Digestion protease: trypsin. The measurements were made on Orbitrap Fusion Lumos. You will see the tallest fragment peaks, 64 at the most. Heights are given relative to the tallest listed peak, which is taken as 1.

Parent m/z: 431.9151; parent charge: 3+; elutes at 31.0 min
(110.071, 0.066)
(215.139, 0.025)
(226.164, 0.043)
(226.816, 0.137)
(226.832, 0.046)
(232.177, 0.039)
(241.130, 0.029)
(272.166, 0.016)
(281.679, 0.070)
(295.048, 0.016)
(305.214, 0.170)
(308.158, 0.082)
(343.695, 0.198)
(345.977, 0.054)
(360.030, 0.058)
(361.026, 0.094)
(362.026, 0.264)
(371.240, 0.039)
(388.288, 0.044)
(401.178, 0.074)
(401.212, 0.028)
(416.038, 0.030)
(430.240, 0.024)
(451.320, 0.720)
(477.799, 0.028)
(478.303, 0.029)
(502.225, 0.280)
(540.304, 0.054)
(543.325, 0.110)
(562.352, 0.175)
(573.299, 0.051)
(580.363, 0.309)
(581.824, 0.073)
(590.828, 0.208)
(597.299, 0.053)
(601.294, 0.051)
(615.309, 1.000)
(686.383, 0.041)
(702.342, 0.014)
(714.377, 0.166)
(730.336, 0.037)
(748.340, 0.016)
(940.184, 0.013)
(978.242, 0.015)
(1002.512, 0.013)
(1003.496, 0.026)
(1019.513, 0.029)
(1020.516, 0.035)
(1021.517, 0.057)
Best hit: LTREDVEK[TMTpro]
Chance of being right: 70%
Runners-up: ITREDVEK[TMTpro] [25%]
Leucine and isoleucine cannot be told apart here.
Ions assigned (top candidate): 215.14 = b2, 226.16 = y1++, 281.68 = y2-H2O++, 305.21 = cleaved tag, 308.16 = b5++, 371.24 = b3, 401.18 = internal RED, 451.32 = y1, 502.23 = internal TRED, 540.30 = y6++, 562.35 = y2-H2O, 580.36 = y2, 581.82 = y7-H2O++, 590.83 = y7++, 597.30 = b5-H2O, 615.31 = b5, 686.38 = a6, 714.38 = b6